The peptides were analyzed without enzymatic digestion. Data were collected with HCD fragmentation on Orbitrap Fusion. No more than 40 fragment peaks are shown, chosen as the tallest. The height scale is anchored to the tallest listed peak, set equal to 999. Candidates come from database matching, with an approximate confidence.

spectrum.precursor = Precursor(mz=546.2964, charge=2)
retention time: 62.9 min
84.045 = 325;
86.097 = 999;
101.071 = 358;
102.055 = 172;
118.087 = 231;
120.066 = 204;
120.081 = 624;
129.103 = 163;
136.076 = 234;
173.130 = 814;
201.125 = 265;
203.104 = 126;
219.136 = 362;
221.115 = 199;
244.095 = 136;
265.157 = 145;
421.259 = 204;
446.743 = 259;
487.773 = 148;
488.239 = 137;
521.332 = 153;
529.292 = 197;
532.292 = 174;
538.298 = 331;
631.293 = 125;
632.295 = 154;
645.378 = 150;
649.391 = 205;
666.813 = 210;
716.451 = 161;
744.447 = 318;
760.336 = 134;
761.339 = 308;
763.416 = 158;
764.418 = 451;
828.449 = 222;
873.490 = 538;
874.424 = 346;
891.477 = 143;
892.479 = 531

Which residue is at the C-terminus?
Residue: valine (V).

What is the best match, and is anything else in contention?
1) SLQDQVRFV: 0.99

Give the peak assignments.
84.045 immonium Q-17
86.097 immonium L/I
101.071 immonium Q
118.087 y1
120.081 immonium F
173.130 a2
201.125 b2
265.157 y2
421.259 y3
763.416 y6
891.477 y7

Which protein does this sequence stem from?
Heparan sulfate 2-O-sulfotransferase 1 (HS2ST1, Q7LGA3), residues 117 to 125.

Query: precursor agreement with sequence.
Error in ppm: +1.0 (calculated m/z 546.2958).

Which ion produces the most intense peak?
The ion immonium L/I accounts for m/z 86.097: the immonium ion of leucine or isoleucine.

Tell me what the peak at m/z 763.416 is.
The peak at m/z 763.416 is assigned to y6, which represents the last 6 residues (DQVRFV), charge 1+.